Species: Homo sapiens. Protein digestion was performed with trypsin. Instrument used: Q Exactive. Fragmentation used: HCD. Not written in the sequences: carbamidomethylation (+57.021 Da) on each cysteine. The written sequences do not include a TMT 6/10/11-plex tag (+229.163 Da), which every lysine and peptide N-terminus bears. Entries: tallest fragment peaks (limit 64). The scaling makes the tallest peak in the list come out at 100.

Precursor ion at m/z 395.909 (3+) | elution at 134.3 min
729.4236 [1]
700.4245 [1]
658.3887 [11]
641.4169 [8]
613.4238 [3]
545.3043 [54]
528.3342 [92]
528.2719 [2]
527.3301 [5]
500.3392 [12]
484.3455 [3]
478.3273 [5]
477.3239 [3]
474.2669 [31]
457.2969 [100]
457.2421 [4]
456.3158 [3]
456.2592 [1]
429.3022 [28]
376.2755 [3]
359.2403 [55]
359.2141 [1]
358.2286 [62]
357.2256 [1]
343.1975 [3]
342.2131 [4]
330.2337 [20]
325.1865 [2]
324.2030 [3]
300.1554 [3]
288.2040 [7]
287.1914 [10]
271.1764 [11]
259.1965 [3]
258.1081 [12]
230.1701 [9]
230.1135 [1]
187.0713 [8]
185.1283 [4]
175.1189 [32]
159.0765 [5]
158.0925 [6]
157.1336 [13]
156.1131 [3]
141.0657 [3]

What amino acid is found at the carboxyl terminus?
Arginine, symbol R.

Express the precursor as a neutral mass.
(m/z − 1.00728) × 3 = 1184.705 Da.

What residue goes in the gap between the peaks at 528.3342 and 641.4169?
Subtraction gives 113.0827, which matches the residue mass of leucine or isoleucine (L/I) (113.0841).

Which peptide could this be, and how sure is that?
{"GAVAIADAIR": "high"}

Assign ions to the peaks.
157.1336 int(AI-28) | 158.0925 y1-17 | 159.0765 int(AD-28) | 175.1189 y1 | 185.1283 int(AI) | 187.0713 int(AD) | 230.1701 whole tag | 258.1081 int(ADA) | 259.1965 a1 | 271.1764 y2-17 | 287.1914 b1 | 288.2040 y2 | 300.1554 int(IAD) | 330.2337 a2 | 342.2131 y3-17 | 358.2286 b2 | 359.2403 y3 | 429.3022 a3 | 456.2592 y4-18 | 457.2421 y4-17 | 457.2969 b3 | 474.2669 y4 | 500.3392 a4 | 528.2719 y5-17 | 528.3342 b4 | 545.3043 y5 | 613.4238 a5 | 641.4169 b5 | 658.3887 y6 | 729.4236 y7

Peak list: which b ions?
b1, b2, b3, b4 and b5.